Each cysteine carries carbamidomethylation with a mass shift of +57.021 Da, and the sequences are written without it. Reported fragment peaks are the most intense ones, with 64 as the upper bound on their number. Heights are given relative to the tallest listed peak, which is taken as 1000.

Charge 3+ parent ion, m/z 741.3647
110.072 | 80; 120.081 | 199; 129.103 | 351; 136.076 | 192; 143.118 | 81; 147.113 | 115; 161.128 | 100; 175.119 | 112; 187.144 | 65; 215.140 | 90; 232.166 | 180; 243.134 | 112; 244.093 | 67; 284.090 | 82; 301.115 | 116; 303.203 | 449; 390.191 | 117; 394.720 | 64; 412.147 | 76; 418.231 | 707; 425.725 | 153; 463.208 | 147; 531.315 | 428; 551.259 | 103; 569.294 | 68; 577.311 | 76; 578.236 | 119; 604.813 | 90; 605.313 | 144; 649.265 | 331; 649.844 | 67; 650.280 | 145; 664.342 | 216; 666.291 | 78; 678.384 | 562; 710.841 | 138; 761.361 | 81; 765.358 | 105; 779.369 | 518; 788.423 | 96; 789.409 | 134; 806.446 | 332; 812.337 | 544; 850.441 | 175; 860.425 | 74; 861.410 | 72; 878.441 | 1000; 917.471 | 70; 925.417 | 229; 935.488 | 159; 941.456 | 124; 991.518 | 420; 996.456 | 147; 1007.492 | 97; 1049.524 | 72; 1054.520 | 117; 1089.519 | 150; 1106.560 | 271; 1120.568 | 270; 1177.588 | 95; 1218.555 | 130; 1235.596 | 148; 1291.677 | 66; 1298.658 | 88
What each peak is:
| m/z | ion |
|---|---|
| 136.076 | imm(Y) |
| 175.119 | y1 |
| 463.208 | y3 |
| 569.294 | b11-H2O 2+ |
| 578.236 | y4 |
| 604.813 | b12-H2O 2+ |
| 649.265 | y5 |
| 812.337 | y6 |
| 925.417 | y7 |
| 941.456 | b9 |
| 996.456 | y8 |
Matches:
* KVPEGAETEITAALYADQCR (prob. 90%)
Formula: C94H152N26O34S; Precursor mass error: +1.7 ppm; Bond coverage: 8 of 19; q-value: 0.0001

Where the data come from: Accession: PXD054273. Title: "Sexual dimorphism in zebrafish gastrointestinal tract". Species sampled: Danio rerio. Digestion enzyme: trypsin. The spectra come from Q Exactive HF, and fragmentation was by HCD.